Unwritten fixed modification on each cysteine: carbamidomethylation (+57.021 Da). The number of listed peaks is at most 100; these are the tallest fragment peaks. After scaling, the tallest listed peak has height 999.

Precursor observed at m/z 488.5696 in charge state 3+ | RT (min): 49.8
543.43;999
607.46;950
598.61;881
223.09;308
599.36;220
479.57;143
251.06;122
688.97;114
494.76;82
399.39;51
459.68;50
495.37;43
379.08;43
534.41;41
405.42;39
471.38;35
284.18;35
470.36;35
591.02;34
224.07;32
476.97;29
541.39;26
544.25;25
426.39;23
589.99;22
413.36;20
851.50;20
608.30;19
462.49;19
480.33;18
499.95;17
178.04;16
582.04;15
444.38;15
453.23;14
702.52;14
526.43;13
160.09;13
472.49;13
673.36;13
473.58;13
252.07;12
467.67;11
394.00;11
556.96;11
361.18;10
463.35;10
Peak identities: a2 = 223.09 | b2 = 251.06 | y2 = 284.18 | b3 = 379.08 | y9^3+ = 405.42 | y3 = 413.36 | y6^2+ = 426.39 | y10^3+ = 459.68 | y7^2+ = 494.76 | y8-H2O^2+ = 534.41 | y4 = 541.39 | y8^2+ = 543.43 | b9^2+ = 591.02 | y9^2+ = 607.46 | y10^2+ = 688.97
Possible peptides:
1. SYQPHYFQEVR[Label:13C(6)15N(4)] (prob. 99%)
Formula: C61[13C]6H92N14[15N]4O19
Monoisotopic mass: 1462.6869 Da
Error: +0.1 ppm
Measured neutral mass: 1462.687 Da

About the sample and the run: Taxonomy: Staphylococcus aureus subsp. aureus str. Newman. The sample was digested using trypsin. Fragmented by CID. Fragment m/z values are accurate only to about 0.5.